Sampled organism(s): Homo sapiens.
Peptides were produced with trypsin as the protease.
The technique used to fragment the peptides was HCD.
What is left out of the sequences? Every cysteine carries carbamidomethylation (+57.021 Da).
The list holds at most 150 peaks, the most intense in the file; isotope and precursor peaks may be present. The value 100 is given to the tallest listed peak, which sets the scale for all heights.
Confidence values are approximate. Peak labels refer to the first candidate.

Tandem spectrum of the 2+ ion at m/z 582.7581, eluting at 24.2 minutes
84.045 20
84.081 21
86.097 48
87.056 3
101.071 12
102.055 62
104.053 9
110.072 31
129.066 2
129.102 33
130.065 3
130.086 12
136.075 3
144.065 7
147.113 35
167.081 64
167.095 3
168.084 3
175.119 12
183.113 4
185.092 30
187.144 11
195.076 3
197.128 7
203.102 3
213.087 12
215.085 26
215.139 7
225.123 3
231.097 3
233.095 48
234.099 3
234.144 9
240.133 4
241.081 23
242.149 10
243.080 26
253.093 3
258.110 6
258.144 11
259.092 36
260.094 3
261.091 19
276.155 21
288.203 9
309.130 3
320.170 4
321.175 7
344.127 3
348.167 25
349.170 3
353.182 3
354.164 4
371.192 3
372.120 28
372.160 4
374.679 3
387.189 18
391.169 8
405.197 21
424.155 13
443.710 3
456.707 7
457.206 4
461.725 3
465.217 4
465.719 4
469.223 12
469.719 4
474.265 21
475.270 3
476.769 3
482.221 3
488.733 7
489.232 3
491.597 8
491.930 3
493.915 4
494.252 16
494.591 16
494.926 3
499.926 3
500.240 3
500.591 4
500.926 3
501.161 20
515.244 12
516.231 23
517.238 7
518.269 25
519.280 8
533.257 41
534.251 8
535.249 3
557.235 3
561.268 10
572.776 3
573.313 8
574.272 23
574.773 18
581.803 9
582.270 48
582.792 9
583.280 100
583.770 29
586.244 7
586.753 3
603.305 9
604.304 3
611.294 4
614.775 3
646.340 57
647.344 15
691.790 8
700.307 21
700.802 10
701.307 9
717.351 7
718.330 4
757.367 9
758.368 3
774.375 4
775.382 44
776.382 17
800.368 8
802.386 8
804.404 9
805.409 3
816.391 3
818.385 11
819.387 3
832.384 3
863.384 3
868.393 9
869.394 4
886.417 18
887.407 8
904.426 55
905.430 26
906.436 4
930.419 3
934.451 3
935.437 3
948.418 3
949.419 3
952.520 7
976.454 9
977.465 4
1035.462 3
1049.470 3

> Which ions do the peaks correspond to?
y(1) +K	147.113
y(2) +E	276.155
y(3) +E	405.197
y(4) +Q	533.257
y(5) +L	646.340
y(6) +E	775.382
y(7) +E	904.426
y(8) +M	1035.462
b(2) +EM	261.091
y(1)-H2O	129.102
y(1)-NH3	130.086
y(2)-H2O	258.144
y(3)-H2O	387.189
y(4)-H2O	515.244
y(4)-NH3	516.231
y(6)-H2O	757.367
y(7)-H2O	886.417
y(7)-H2O 2+	443.710
b(2)-H2O	243.080
b(3)-H2O	372.120
b(4)-H2O	501.161
a(1)	102.055
a(2)	233.095
int. EE-CO	231.097
int. EE-H2O	241.081
int. LQ	242.149
int. QE	258.110
int. EE	259.092
int. ELQ-H2O	353.182
int. ELQ	371.192
E-H2O immonium	84.045
K-NH3 immonium	84.081
L/I immonium	86.097
Q immonium	101.071
M immonium	104.053
a(2) isotope	234.099
int. EE isotope	260.094
y(4)-NH3 isotope	517.238
y(5) isotope	647.344
y(6)-H2O isotope	758.368
y(6) isotope	776.382
y(7) isotope	905.430
y(7) 2nd isotope	906.436

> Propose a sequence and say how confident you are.
#1 EMEELQEEK	0.99

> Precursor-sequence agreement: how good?
From the calculated m/z, 582.7581, an error of 0.0 ppm follows.